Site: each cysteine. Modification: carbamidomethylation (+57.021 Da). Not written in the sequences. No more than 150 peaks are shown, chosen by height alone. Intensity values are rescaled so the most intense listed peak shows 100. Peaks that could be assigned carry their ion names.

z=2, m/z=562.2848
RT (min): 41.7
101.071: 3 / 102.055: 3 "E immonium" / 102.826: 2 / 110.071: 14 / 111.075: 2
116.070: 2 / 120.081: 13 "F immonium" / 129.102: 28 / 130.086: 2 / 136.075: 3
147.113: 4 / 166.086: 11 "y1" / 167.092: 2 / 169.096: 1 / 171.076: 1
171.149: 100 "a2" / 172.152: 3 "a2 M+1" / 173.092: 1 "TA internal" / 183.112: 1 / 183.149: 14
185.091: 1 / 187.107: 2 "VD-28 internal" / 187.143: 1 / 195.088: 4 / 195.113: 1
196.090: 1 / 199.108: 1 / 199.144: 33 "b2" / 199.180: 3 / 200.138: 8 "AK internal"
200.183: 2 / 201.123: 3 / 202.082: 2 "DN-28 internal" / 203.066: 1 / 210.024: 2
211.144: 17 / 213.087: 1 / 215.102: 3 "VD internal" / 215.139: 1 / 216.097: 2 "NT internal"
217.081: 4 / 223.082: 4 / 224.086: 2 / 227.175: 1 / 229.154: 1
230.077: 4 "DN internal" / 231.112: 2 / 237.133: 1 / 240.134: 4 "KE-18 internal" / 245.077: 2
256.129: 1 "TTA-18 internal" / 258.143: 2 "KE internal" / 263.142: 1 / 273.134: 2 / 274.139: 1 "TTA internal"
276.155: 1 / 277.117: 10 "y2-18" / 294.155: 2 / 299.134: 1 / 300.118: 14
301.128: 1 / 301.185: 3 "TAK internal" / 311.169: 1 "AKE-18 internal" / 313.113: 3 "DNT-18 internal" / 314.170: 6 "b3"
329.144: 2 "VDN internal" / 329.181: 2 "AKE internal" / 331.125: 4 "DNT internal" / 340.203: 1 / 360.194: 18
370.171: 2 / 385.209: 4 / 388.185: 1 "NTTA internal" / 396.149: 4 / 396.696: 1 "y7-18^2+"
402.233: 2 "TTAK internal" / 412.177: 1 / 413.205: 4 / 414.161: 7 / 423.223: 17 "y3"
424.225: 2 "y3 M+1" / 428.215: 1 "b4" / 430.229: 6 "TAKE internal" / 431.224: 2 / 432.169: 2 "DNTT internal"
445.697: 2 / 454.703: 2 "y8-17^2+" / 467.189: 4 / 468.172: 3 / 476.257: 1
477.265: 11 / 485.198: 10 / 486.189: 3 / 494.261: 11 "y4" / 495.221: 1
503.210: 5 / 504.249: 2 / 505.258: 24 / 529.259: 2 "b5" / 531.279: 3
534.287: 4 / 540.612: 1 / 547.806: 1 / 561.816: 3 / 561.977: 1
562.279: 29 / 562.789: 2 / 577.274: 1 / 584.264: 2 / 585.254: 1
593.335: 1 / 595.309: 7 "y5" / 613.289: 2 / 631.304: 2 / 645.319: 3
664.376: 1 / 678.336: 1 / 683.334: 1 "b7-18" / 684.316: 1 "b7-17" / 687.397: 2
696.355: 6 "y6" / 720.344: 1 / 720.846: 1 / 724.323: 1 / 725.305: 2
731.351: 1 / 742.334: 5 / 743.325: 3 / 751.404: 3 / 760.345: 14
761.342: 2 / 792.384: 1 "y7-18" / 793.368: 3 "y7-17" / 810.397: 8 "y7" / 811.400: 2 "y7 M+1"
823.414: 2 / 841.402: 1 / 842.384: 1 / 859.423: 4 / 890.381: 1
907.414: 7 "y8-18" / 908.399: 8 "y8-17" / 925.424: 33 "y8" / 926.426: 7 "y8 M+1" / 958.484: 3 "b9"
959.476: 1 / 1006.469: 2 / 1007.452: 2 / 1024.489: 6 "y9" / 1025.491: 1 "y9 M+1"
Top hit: VVDNTTAKEF, probability 99%
Mods: none
Elemental formula: C49H78N12O18
Precursor mass error: -0.6 ppm
Explained intensity: 49%
Cleavages seen: 8 of 9
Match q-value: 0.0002
Neutral mass: 1122.555 Da
Termini: one end was not made by the enzyme
Order not fixed by the main ion series: K8-E9

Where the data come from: The biological source of the sample is Homo sapiens. Conditions of this sample: material: brain; extract: sarkosyl-insoluble fraction; method: label-free LC-MS/MS, Q Exactive Plus. The proteins had been digested by trypsin. Ions fragmented via HCD.